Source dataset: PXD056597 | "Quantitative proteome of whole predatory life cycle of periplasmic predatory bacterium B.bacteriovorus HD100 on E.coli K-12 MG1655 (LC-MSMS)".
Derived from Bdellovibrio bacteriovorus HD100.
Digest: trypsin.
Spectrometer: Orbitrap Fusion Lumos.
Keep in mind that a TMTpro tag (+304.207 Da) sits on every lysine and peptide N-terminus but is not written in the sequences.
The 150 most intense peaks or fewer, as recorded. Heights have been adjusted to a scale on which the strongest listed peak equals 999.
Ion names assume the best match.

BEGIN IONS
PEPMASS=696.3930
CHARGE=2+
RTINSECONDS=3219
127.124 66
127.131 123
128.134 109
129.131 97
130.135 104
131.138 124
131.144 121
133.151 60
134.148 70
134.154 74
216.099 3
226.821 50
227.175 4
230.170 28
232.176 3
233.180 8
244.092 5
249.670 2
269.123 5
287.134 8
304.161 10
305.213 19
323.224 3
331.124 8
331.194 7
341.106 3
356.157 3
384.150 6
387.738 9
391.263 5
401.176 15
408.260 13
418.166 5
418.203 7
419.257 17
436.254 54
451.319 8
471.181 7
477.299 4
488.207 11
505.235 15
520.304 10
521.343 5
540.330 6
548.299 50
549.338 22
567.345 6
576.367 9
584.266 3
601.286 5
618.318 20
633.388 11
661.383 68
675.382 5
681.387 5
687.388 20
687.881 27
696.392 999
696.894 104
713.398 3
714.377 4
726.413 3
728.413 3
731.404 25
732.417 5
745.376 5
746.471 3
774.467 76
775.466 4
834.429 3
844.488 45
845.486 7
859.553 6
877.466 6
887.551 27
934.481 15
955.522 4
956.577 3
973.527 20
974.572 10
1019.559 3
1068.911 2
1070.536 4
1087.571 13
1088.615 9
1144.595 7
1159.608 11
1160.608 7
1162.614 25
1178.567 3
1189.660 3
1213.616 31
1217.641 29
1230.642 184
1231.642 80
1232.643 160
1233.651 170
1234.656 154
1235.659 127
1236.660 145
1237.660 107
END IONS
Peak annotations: y2 +ER at 304.161; y3 +N at 418.203; y4 +S at 505.235; y5 +L at 618.318; y6 +L at 731.404; y7 +I at 844.488; y8 +E at 973.527; b1 +N at 419.257; b2 +E at 548.299; b3 +I at 661.383; b4 +L at 774.467; b5 +L at 887.551; b7 +SN at 1088.615; y2-NH3 at 287.134; y3-NH3 at 401.176; y4-NH3 at 488.207; y6-H2O at 713.398; y6-NH3 at 714.377; y8-H2O at 955.522; b6-H2O at 956.577; a1 at 391.263; a2 at 520.304; a3 at 633.388; a4 at 746.471; a5 at 859.553; parent-H2O^2+ at 687.388; parent-NH3^2+ at 687.881; parent^2+ at 696.392; int. SNE at 331.124; whole tag at 305.213; tag reporter at 127.124; tag reporter at 127.131; tag reporter at 128.134; tag reporter at 129.131; tag reporter at 130.135; tag reporter at 131.138; tag reporter at 131.144; tag reporter at 133.151; tag reporter at 134.148; tag reporter at 134.154; parent^2+ isotope at 696.894; b4 isotope at 775.466; y7 isotope at 845.486
Putative peptide: NEILLSNER
Probability: 99%
Modified residues: only the fixed ones; Chemical formula: C53[13C]7H103N15[15N]2O20; Precursor error: -1.9 ppm; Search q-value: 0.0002; From protein: SigmaB regulation protein RsbU (rsbU, Q6MQB5); Location: 261-269; Protein's organism: Bdellovibrio bacteriovorus; Precursor neutral mass: 1390.771 Da